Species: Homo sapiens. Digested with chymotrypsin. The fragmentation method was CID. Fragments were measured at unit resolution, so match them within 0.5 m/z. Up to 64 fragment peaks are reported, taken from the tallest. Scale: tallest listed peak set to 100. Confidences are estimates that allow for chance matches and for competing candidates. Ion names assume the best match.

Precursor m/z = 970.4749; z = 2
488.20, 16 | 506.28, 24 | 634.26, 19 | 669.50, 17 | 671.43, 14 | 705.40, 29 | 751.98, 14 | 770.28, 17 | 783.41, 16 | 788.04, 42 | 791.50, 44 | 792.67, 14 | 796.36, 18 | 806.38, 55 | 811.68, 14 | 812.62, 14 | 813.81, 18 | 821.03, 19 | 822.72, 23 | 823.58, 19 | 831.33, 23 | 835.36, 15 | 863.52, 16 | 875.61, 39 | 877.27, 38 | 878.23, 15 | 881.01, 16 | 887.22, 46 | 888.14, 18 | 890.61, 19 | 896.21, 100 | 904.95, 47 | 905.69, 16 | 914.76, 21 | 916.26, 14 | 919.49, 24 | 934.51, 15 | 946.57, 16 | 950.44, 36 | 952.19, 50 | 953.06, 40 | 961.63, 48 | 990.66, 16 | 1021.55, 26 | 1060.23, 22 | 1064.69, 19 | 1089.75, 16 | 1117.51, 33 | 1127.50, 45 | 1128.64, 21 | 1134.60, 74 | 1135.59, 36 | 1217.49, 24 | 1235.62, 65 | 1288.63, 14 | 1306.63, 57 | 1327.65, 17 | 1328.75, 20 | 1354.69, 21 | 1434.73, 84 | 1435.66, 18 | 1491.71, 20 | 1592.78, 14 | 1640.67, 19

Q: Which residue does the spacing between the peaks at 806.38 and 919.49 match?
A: With a residue mass of 113.08, leucine or isoleucine (L/I) matches the gap of 113.11.

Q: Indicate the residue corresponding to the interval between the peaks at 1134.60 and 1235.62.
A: Observed 101.02, residue mass 101.05, matched to threonine (T).

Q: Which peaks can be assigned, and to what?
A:
- 506.28: y5+
- 634.26: y6+
- 705.40: y7+
- 806.38: y8+
- 919.49: y9+
- 990.66: y10+
- 1127.50: y11+
- 1354.69: y13+
- 1640.67: y16+
- 821.03: y16++
- 950.44: b8+
- 1021.55: b9+
- 1134.60: b10+
- 1235.62: b11+
- 1306.63: b12+
- 1434.73: b13+
- 1491.71: b14+
- 1592.78: b15+
- 904.95: b17++
- 488.20: y5-H2O+
- 796.36: b7-NH3+
- 1117.51: b10-NH3+
- 1288.63: b12-H2O+
- 961.63: p-H2O++
- 1128.64: y11+ isotope
- 1135.59: b10+ isotope
- 1435.66: b13+ isotope

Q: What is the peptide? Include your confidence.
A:
#1 WLGNDNIHALTAQGTSEL	90%

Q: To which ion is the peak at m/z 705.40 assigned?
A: It is y7+ at m/z 705.40: the last 7 residues (AQGTSEL), charge 1+.

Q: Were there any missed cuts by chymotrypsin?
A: n = 3; after W1, L2 and L10.

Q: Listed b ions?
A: b8, b9, b10, b11, b12, b13, b14, b15 and b17.

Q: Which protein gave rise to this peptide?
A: Ficolin-2 (FCN2, Q15485), residues 174 to 191.